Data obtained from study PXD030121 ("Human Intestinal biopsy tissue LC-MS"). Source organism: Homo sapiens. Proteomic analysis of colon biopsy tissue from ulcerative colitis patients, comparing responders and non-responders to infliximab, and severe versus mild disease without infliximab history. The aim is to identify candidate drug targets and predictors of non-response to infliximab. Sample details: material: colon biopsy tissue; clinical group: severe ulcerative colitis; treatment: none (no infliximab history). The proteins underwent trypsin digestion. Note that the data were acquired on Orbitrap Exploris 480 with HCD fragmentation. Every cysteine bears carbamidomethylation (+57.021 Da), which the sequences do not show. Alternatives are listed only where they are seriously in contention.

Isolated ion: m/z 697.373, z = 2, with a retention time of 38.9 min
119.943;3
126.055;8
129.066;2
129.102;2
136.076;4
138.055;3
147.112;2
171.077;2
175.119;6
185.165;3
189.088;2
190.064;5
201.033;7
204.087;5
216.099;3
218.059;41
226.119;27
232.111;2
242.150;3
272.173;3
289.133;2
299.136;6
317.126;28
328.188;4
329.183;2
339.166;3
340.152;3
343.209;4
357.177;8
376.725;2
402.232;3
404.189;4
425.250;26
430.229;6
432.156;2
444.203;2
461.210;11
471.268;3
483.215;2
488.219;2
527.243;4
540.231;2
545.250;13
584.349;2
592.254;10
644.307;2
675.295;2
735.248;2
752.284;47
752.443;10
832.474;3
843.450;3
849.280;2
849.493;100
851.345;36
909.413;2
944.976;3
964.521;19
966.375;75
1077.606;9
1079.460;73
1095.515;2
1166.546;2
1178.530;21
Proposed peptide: TSQLDPPALQAPR (99%)
Modified residues: none; Chemical formula: C60H100N18O20; Monoisotopic mass: 1392.7361 Da; Explained intensity: 33%; Cleavages seen: 10 of 12; Order not shown by the fragments: T1-S2, P7-A8
Fragment ions: b2-H2O+ = 171.077, y1+ = 175.119, b2+ = 189.088, y2+ = 272.173, b3-H2O+ = 299.136, internal-SQL = 329.183, y3+ = 343.209, internal-QLD = 357.177, y7++ = 376.725, a4+ = 402.232, y8++ = 425.250, b4+ = 430.229, y4+ = 471.268, b5-H2O+ = 527.243, b5+ = 545.250, y5+ = 584.349, y7+ = 752.443, y8-NH3+ = 832.474, y8+ = 849.493, y9+ = 964.521, y10+ = 1077.606